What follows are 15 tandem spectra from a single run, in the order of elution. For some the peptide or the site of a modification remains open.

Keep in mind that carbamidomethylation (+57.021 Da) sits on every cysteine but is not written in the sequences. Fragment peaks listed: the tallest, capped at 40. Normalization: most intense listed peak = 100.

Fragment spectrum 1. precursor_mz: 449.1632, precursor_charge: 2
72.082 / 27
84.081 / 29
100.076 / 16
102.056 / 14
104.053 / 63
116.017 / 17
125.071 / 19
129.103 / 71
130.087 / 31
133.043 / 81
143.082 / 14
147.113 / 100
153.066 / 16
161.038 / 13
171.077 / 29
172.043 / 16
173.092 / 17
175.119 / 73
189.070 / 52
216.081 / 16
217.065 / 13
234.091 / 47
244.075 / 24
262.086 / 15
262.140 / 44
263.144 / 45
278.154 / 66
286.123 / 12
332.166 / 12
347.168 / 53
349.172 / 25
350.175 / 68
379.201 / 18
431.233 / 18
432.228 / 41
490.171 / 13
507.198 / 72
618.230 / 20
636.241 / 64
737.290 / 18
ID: CTECGDR
Match confidence: high, 99%
Not ruled out: none close
Explained intensity: 35% | Observed mass: 896.312 Da
What each peak is: 102.056 imm. E | 133.043 a1 | 175.119 y1 | 234.091 a2 | 244.075 b2-H2O | 262.086 b2 | 347.168 y3 | 490.171 y4-NH3 | 507.198 y4 | 618.230 y5-H2O | 636.241 y5 | 737.290 y6

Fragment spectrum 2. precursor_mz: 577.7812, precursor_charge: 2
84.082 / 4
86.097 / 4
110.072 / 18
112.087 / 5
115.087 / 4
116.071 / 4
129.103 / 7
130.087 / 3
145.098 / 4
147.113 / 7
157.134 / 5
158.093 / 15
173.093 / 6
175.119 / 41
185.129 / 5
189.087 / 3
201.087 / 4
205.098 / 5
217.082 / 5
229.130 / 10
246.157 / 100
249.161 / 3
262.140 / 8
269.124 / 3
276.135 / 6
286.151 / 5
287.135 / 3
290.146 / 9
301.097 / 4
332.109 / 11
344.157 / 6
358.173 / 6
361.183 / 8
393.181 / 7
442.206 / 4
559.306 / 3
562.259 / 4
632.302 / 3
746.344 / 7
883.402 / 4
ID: TAVHNINDDR
Match confidence: high, 99%
Not ruled out: none close
Explained intensity: 33% | Observed mass: 1153.548 Da
What each peak is: 86.097 imm. L/I | 110.072 imm. H | 112.087 imm. R-NH3 | 145.098 a2 | 158.093 y1-NH3 | 173.093 b2 | 175.119 y1 | 290.146 y2 | 442.206 y7(2+) | 632.302 y5 | 746.344 y6 | 883.402 y7

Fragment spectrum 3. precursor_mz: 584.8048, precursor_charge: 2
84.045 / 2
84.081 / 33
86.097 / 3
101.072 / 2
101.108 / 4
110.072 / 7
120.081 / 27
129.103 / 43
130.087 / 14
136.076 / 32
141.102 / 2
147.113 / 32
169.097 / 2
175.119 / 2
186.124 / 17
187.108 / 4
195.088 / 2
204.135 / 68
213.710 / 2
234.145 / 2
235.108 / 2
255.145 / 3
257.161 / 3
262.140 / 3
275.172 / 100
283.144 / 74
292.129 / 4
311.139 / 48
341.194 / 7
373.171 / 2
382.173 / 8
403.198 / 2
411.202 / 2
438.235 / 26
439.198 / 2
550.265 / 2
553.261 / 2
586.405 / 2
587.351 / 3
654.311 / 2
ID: KGTNLTYQDK at M+1
Match confidence: high, 99%
Not ruled out: none close
Explained intensity: 32% | Observed mass: 1167.595 Da (M+1 peak)
What each peak is: 84.045 imm. Q-NH3 | 84.081 imm. K-NH3 | 86.097 imm. L/I | 101.072 imm. Q | 101.108 a1 | 129.103 y1-H2O | 130.087 y1-NH3 | 136.076 imm. Y | 147.113 y1 | 169.097 b2-NH3 | 186.124 b2 | 262.140 y2 | 373.171 y3-NH3 | 553.261 y4 | 654.311 y5

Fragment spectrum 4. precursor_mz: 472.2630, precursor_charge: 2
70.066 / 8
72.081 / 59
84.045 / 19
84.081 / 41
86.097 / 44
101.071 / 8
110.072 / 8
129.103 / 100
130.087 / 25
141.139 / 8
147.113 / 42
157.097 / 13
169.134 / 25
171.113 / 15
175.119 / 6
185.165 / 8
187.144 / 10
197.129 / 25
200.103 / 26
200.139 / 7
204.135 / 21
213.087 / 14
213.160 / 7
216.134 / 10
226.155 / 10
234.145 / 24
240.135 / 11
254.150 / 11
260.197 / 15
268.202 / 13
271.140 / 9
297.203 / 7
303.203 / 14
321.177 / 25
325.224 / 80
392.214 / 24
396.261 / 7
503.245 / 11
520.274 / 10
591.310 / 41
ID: GVT[Dehydrated]LAQASSK
Match confidence: fairly high, 85%
Not ruled out: none close
Explained intensity: 69% | Observed mass: 942.511 Da
What each peak is: 72.081 imm. V | 84.045 imm. Q-NH3 | 84.081 imm. K-NH3 | 86.097 imm. L/I | 101.071 imm. Q | 129.103 a2 | 130.087 y1-NH3 | 147.113 y1 | 157.097 b2 | 169.134 int(T[Dehydrated]L-CO) | 197.129 int(T[Dehydrated]L) | 200.103 int(AQ) | 216.134 y2-H2O | 234.145 y2 | 240.135 b3 | 271.140 int(AQA) | 321.177 y3 | 392.214 y4 | 503.245 y5-NH3 | 520.274 y5 | 591.310 y6

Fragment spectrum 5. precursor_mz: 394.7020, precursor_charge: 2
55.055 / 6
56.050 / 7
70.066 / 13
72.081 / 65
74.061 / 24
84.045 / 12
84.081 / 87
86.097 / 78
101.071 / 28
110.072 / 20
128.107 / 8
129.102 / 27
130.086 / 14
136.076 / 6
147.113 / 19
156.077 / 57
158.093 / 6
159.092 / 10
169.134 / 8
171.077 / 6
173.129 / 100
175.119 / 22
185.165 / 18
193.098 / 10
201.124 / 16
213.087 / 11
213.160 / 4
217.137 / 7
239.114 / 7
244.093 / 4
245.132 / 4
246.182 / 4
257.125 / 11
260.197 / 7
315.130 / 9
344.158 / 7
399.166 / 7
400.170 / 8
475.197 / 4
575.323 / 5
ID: TVLMSTH
Match confidence: high, 98%
Not ruled out: none close
Explained intensity: 55% | Observed mass: 787.389 Da
What each peak is: 72.081 imm. V | 74.061 a1 | 86.097 imm. L/I | 110.072 imm. H | 156.077 y1 | 173.129 a2 | 185.165 int(VL-CO) | 201.124 b2 | 213.160 int(VL) | 217.137 int(LM-CO) | 239.114 y2-H2O | 245.132 int(LM) | 257.125 y2 | 344.158 y3 | 475.197 y4

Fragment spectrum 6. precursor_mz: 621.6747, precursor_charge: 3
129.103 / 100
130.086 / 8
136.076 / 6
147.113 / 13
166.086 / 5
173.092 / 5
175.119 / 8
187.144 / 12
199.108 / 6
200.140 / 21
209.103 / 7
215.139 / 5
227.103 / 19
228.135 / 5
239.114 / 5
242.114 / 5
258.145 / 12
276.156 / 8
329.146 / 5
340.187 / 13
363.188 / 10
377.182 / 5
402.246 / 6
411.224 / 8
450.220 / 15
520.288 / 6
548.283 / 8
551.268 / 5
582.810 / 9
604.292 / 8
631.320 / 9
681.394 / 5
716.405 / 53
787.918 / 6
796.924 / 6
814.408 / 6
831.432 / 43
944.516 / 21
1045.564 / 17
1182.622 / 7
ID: AAKPELAHTLN[Deamidated]GSGLAVGR
Match confidence: fairly high, 90%
Not ruled out: none close
Explained intensity: 45% | Observed mass: 1862.002 Da
What each peak is: 175.119 y1 | 228.135 int(AVG) | 258.145 int(SGL) | 340.187 int(PEL) | 402.246 y4 | 411.224 int(PELA) | 548.283 int(PELAH) | 582.810 y12-H2O(2+) | 681.394 b7 | 716.405 y8 | 787.918 y16-H2O(2+) | 796.924 y16(2+) | 814.408 y9-NH3 | 831.432 y9 | 944.516 y10 | 1045.564 y11 | 1182.622 y12

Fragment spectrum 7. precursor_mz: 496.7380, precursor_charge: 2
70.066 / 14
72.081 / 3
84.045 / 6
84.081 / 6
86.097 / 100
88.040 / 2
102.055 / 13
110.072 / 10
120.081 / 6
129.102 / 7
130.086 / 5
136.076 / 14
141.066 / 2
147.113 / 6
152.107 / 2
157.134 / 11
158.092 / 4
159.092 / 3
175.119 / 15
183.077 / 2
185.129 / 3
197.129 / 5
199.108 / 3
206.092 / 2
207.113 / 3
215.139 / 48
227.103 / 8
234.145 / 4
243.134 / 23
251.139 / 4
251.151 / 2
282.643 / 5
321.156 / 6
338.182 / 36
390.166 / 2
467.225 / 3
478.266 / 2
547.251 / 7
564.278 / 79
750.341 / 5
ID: LEADPEYR
Match confidence: high, 98%
Not ruled out: none close
Explained intensity: 82% | Observed mass: 991.461 Da
What each peak is: 70.066 imm. P | 84.045 imm. E-H2O | 86.097 imm. L/I | 88.040 imm. D | 102.055 imm. E | 136.076 imm. Y | 158.092 y1-NH3 | 175.119 y1 | 199.108 int(PE-CO) | 215.139 a2 | 227.103 int(PE) | 243.134 b2 | 282.643 y4(2+) | 321.156 y2-NH3 | 338.182 y2 | 390.166 int(PEY) | 467.225 y3 | 547.251 y4-NH3 | 564.278 y4 | 750.341 y6

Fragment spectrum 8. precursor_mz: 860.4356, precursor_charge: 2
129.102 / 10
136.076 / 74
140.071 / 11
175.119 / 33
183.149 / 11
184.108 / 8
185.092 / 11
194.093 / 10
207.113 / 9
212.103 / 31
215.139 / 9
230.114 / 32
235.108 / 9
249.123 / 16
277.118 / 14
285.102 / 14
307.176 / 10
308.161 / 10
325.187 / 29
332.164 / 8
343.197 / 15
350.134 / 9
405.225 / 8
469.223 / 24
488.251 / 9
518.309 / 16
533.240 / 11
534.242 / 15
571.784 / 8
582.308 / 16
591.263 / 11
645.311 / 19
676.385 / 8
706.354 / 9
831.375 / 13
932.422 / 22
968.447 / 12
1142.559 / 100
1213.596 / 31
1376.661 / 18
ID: QTLYAPITGEHAFDR at M+1
Match confidence: fairly high, 90%
Not ruled out: none close
Explained intensity: 64% | Observed mass: 1718.857 Da (M+1 peak)
What each peak is: 136.076 imm. Y | 175.119 y1 | 207.113 int(YA-CO) | 212.103 b2-H2O | 215.139 int(TL) | 230.114 b2 | 235.108 int(YA) | 325.187 b3-H2O | 343.197 b3 | 488.251 b4-H2O | 571.784 y10(2+) | 645.311 y5 | 706.354 b13-H2O(2+) | 831.375 y7 | 932.422 y8 | 1142.559 y10 | 1213.596 y11 | 1376.661 y12

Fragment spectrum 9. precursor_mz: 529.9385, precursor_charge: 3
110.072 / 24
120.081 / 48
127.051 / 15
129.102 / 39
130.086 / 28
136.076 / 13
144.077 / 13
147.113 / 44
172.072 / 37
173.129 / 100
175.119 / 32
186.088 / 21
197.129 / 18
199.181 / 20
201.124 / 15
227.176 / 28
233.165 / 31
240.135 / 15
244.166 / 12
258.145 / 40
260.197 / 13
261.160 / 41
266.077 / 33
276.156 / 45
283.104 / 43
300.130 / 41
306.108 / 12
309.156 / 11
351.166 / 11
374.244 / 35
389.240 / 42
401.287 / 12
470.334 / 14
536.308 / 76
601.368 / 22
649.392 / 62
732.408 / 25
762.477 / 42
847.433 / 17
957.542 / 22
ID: SLASCHDAFQPLLK at M+1
Match confidence: medium, 80%
Not ruled out: none close
Observed mass: 1586.794 Da (M+1 peak)
What each peak is: 110.072 imm. H | 120.081 imm. F | 129.102 y1-H2O | 130.086 y1-NH3 | 147.113 y1 | 173.129 a2 | 201.124 b2 | 244.166 a3 | 260.197 y2 | 470.334 y4

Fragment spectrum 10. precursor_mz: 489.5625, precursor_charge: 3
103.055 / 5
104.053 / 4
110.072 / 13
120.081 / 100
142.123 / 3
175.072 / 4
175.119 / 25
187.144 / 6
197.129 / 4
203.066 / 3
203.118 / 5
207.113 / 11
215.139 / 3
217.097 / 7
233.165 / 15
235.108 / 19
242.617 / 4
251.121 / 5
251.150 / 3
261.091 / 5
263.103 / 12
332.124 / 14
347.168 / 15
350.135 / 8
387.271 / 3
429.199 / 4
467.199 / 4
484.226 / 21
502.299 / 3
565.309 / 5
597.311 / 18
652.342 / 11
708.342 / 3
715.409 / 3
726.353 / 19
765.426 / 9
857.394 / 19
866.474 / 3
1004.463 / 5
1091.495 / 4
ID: IFDSFMELHGDR
Match confidence: high, 99%
Not ruled out: none close
Explained intensity: 84% | Observed mass: 1465.666 Da
What each peak is: 104.053 imm. M | 110.072 imm. H | 120.081 imm. F | 175.072 int(DS-CO) | 175.119 y1 | 203.066 int(DS) | 207.113 int(SF-CO) | 217.097 int(SF-H2O) | 233.165 a2 | 235.108 int(SF) | 242.617 y4(2+) | 251.150 int(LH) | 261.091 int(ME) | 263.103 int(FD) | 332.124 int(FDS-H2O) | 347.168 y3 | 350.135 int(FDS) | 429.199 y7(2+) | 467.199 y4-NH3 | 484.226 y4 | 597.311 y5 | 708.342 y6-H2O | 726.353 y6 | 857.394 y7 | 1004.463 y8 | 1091.495 y9

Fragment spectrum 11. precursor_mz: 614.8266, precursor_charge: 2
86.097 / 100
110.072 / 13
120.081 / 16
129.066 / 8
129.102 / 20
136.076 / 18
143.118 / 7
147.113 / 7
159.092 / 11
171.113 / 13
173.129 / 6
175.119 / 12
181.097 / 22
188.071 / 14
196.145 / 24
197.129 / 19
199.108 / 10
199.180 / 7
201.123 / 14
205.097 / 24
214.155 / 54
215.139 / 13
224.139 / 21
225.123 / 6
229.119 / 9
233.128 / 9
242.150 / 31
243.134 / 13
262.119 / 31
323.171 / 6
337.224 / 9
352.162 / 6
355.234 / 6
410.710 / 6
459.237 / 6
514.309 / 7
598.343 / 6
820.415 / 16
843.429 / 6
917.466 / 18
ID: PTLPPMVFGNR
Match confidence: medium, 65%
Not ruled out: none close
Observed mass: 1227.639 Da
What each peak is: 86.097 imm. L/I | 120.081 imm. F | 171.113 a2 | 175.119 y1 | 181.097 b2-H2O | 199.108 b2 | 410.710 y7(2+) | 459.237 y8(2+) | 820.415 y7 | 917.466 y8

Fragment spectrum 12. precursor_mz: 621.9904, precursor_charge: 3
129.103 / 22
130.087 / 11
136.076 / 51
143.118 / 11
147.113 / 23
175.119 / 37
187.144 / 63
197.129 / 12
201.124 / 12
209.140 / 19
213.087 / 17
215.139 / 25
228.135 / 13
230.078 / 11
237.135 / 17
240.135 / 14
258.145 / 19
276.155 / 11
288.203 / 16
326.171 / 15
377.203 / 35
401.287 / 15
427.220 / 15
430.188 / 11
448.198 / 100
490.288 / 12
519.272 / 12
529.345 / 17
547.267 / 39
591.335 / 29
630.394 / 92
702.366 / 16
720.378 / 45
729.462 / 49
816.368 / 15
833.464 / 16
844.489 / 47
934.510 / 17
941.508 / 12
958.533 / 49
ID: FYHVPDGITIETLTEK at M+1
Match confidence: high, 99%
Not ruled out: none close
Explained intensity: 58% | Observed mass: 1862.949 Da (M+1 peak)
What each peak is: 129.103 y1-H2O | 130.087 y1-NH3 | 136.076 imm. Y | 147.113 y1 | 187.144 int(IT-CO) | 197.129 int(VP) | 213.087 int(PD) | 215.139 int(IT) | 237.135 y4-NH3(2+) | 258.145 y2-H2O | 276.155 y2 | 377.203 y3 | 430.188 b3-H2O | 448.198 b3 | 490.288 y4 | 519.272 a4 | 547.267 b4 | 591.335 y5 | 702.366 y6-H2O | 720.378 y6 | 816.368 b7 | 833.464 y7 | 934.510 y8

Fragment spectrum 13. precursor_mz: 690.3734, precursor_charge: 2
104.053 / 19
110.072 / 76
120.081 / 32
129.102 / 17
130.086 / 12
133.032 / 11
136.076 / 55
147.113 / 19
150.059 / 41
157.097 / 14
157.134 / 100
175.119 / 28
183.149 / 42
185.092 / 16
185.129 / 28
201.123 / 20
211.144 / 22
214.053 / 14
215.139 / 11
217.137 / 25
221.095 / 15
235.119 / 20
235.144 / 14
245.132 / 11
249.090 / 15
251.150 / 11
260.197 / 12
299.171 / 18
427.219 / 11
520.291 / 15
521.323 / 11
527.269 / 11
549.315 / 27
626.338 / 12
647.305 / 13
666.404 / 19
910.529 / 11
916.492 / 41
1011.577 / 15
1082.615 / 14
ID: ALGGALIHPSLEAM
Match confidence: medium, 65%
Not ruled out: none close
Observed mass: 1378.732 Da
What each peak is: 104.053 imm. M | 110.072 imm. H | 150.059 y1 | 157.134 a2 | 185.129 b2 | 221.095 y2 | 299.171 b4 | 427.219 int(PSLE) | 647.305 y6

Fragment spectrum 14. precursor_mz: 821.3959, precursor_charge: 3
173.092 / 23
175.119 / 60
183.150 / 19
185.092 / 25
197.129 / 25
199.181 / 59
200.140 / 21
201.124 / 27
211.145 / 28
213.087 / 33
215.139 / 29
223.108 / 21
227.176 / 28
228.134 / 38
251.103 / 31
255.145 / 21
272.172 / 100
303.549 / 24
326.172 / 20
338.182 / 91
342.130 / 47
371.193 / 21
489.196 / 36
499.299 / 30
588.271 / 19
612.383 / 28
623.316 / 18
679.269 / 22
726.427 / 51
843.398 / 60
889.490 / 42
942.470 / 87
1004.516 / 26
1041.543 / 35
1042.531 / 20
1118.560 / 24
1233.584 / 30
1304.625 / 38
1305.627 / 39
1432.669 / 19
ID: YSYSATLQEIADNDYNLNIPR at M+2
Match confidence: high, 98%
Not ruled out: none close
Explained intensity: 40% | Observed mass: 2461.166 Da (M+2 peak)
What each peak is: 175.119 y1 | 223.108 a2 | 251.103 b2 | 255.145 y2-NH3 | 272.172 y2 | 371.193 int(LQE) | 499.299 y4 | 612.383 y5 | 726.427 y6 | 889.490 y7 | 1004.516 y8 | 1118.560 y9 | 1233.584 y10 | 1304.625 y11 | 1305.627 y11 M+1

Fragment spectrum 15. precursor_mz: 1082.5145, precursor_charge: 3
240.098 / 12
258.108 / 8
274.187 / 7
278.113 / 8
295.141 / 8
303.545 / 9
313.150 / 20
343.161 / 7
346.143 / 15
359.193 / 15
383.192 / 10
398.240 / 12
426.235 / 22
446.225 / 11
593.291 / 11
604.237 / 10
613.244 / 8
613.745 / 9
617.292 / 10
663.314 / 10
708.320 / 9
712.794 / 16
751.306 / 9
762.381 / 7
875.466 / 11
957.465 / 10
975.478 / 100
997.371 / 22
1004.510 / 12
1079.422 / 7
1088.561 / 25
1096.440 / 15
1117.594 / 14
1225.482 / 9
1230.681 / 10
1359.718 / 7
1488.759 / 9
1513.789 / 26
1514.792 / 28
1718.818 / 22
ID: NPDNYFMDVEQVAFASTNIIPGLDFSPDK at M+1
Match confidence: fairly high, 85%
Not ruled out: none close
Explained intensity: 53% | Observed mass: 3244.522 Da (M+1 peak)
What each peak is: 240.098 int(EQ-H2O) | 258.108 int(EQ) | 278.113 int(NY) | 346.143 int(MDV) | 359.193 y3 | 383.192 int(PGLD) | 446.225 y4 | 593.291 y5 | 604.237 b5 | 617.292 int(PGLDFS) | 708.320 y6 | 751.306 b6 | 957.465 y9-H2O | 975.478 y9 | 997.371 b8 | 1079.422 b9-NH3 | 1088.561 y10 | 1096.440 b9 | 1225.482 b10

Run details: The biological material was derived from Staphylococcus aureus. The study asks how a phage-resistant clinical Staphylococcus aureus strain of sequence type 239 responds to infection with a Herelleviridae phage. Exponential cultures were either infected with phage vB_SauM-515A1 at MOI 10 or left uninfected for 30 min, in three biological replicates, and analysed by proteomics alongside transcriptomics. The protease used was trypsin. Which instrument? Q Exactive HF.